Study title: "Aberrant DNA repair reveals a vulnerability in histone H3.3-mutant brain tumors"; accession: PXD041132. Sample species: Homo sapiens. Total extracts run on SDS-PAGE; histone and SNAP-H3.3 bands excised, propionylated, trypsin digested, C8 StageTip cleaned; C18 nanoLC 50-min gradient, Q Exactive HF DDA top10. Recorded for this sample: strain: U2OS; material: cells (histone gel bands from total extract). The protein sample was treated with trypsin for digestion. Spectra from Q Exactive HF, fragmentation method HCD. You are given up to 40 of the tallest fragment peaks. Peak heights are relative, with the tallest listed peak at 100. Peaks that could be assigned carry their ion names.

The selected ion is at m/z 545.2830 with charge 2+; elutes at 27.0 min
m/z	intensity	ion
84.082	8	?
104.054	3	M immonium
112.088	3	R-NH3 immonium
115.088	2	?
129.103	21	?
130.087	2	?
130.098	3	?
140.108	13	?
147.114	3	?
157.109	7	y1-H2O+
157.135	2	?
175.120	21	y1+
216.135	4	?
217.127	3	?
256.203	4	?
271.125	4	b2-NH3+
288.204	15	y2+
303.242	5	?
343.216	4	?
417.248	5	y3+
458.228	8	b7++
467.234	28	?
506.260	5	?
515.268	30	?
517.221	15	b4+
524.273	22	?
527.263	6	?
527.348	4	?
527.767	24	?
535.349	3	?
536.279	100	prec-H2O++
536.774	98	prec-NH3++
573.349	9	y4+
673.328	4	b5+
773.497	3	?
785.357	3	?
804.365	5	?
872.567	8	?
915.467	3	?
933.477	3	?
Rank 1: MRNDRELR (probable)
Modifications: none
Formula: C42H76N18O14S
Precursor error: +0.5 ppm
Intensity explained: 57%
Species: Homo sapiens
Order not fixed by the main ion series: M1-D4